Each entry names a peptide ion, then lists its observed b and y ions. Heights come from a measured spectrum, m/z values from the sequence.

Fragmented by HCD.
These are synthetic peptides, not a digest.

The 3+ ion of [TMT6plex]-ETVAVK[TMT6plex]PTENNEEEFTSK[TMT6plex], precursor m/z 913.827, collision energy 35
359.213/41 (b1) | 376.276/27 (y1) | 460.260/28 (b2) | 463.308/33 (y2) | 543.850/100 (b6 2+) | 559.329/32 (b3) | 564.355/34 (y3) | 592.376/3 (b7 2+) | 630.366/44 (b4) | 642.900/13 (b8 2+) |
707.421/29 (b9 2+) | 711.424/37 (y4) | 729.434/34 (b5) | 764.443/18 (b10 2+) | 821.464/18 (b11 2+) | 827.394/4 (y12 2+) | 840.466/25 (y5) | 885.986/22 (b12 2+) | 950.507/20 (b13 2+) | 969.509/20 (y6) |
1006.023/19 (y13 2+) | 1015.028/24 (b14 2+) | 1055.557/7 (y14 2+) | 1086.692/18 (b6) | 1088.562/9 (b15 2+) | 1091.076/14 (y15 2+) | 1098.552/9 (y7) | 1139.086/4 (b16 2+) | 1140.610/7 (y16 2+) | 1182.602/4 (b17 2+) |
1191.134/11 (y17 2+) | 1212.595/7 (y8) | 1326.637/9 (y9) | 1413.835/1 (b9) | 1455.680/3 (y10) | 1556.728/2 (y11) | 1653.781/16 (y12)

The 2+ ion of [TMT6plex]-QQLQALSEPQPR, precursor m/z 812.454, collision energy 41
175.119/13 (y1) | 272.172/28 (y2) | 358.229/52 (b1) | 400.230/3 (y3) | 486.287/56 (b2) | 497.283/100 (y4) | 599.371/31 (b3) | 626.326/6 (y5) | 713.358/10 (y6) | 727.430/43 (b4) |
826.442/9 (y7) | 897.479/13 (y8) | 911.551/16 (b6) | 998.583/10 (b7) | 1025.537/11 (y9) | 1127.626/8 (b8) | 1138.621/13 (y10) | 1266.680/11 (y11)

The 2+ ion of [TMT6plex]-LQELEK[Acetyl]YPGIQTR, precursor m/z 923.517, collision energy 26
175.119/26 (y1) | 276.167/5 (y2) | 343.254/92 (b1) | 404.225/19 (y3) | 471.313/47 (b2) | 506.797/8 (b6 2+) | 517.309/5 (y4) | 574.331/10 (y5) | 600.355/73 (b3) | 671.383/100 (y6) |
713.440/41 (b4) | 834.447/44 (y7) | 842.482/61 (b5) | 1004.552/50 (y8) | 1012.588/70 (b6) | 1133.595/33 (y9) | 1175.651/88 (b7) | 1246.679/34 (y10) | 1375.722/16 (y11) | 1442.809/8 (b10) |
1503.780/21 (y12) | 1671.916/5 (b12)